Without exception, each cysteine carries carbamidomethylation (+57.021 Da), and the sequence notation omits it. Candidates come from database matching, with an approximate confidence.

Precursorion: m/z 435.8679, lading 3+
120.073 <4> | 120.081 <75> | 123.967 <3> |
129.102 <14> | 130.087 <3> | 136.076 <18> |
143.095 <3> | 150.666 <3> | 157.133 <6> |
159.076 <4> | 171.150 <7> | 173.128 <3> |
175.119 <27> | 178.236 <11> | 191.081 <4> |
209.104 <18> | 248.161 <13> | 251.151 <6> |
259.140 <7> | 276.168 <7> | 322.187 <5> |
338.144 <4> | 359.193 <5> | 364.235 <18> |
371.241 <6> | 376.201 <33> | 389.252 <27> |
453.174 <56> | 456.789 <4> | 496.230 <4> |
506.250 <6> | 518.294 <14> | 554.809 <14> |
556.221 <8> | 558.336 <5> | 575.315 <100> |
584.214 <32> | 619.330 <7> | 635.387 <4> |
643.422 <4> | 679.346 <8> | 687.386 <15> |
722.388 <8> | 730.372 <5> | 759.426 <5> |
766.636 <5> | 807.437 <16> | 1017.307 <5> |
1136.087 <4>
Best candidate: HAEDMFGELTR
Match confidence: 99%
Mods: none
Molecular formula: C55H84N16O19S
Calculated mass: 1304.5819 Da
Mass error: -0.0 ppm
Cleavages seen: 9 of 10
Precursor neutral mass: 1304.582 Da
Ion assignments: 175.119 y1, 276.168 y2, 389.252 y3, 518.294 y4, 575.315 y5, 722.388 y6, 209.104 b2, 338.144 b3, 453.174 b4, 584.214 b5, 259.140 y2-NH3, 371.241 y3-H2O, 556.221 a5, 120.081 Imm-F

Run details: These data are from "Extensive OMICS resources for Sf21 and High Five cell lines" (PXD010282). Organisms in this study: Spodoptera frugiperda and Trichoplusia ni. Digested with trypsin. Processing: isotope clusters collapsed and converted to charge 1; other peaks left as measured.